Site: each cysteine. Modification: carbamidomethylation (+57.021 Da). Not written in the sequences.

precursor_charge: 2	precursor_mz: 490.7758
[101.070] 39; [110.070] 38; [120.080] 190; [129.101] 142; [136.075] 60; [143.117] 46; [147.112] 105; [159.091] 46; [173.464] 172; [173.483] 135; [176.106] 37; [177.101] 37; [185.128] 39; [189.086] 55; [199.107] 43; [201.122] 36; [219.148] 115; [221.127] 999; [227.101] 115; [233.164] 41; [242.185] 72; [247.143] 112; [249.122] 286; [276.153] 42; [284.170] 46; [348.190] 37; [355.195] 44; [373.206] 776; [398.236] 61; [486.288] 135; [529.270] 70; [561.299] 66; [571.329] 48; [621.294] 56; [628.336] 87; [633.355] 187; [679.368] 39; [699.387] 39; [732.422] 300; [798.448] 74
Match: TFVFLPEK
Estimated probability: 99%
PTMs: none
Formula: C49H73N9O12
Theoretical neutral mass: 979.5379 Da
Share of listed intensity explained: 72%
Bond coverage: 6 of 7
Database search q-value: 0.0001
Neutral mass: 979.537 Da
Peak assignments:
- F immonium, 120.080
- y1-H2O, 129.101
- y1, 147.112
- int(PE-CO), 199.107
- int(FV-CO), 219.148
- a2, 221.127
- int(PE), 227.101
- int(FV), 247.143
- b2, 249.122
- y2, 276.153
- b3, 348.190
- y3-H2O, 355.195
- y3, 373.206
- y4, 486.288
- y5, 633.355
- y6, 732.422

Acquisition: The sample is from Labeo rohita. Sample details: material: intestine tissue; treatment: vehicle (PBS injection); time: 48 hours post infection. The proteins underwent trypsin digestion. Spectra from Orbitrap Fusion, fragmentation method HCD.